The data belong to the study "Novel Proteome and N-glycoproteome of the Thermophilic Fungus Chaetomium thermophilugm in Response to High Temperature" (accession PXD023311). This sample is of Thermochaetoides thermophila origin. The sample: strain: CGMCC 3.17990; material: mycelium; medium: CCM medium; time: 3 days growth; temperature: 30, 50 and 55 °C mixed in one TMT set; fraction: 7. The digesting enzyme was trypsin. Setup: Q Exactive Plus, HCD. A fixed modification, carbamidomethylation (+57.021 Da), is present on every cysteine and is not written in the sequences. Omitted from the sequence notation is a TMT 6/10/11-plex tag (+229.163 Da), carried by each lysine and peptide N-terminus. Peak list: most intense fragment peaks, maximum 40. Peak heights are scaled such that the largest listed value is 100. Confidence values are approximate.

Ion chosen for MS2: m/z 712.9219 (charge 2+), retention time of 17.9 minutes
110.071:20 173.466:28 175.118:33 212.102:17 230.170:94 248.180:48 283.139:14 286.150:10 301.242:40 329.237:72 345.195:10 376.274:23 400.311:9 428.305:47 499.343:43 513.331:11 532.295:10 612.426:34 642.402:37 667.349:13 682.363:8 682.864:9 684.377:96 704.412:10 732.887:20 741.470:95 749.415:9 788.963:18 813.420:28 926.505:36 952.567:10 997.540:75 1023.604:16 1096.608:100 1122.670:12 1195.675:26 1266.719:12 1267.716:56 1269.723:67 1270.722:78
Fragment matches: y1 +R = 175.118, y6 = 684.377, y7 +E = 813.420, y8 +I = 926.505, y9 +A = 997.540, y10 +V = 1096.608, b1 +V = 329.237, b2 +V = 428.305, b3 +A = 499.343, b4 +I = 612.426, b5 +E = 741.470, b7 +PN = 952.567, b8 +A = 1023.604, b9 +V = 1122.670, y2-NH3 = 286.150, y6-NH3 = 667.349, a1 = 301.242, a2 = 400.311, p-NH3 2+ = 704.412, internal PN = 212.102, internal PNA = 283.139, intact tag = 230.170
Assignment: VVAIEPNAVQR
Posterior probability: 0.99
Modified residues: only the fixed ones | Formula: C60[13C]4H110N17[15N]O18 | Calculated mass: 1423.8350 Da | Mass error: -4.0 ppm | Cleavages seen: 9 of 10 | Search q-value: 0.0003 | From protein: AP-1 complex subunit gamma (CTHT_0067850, G0SGW9) | Protein positions: 340-350 | Measured neutral mass: 1423.829 Da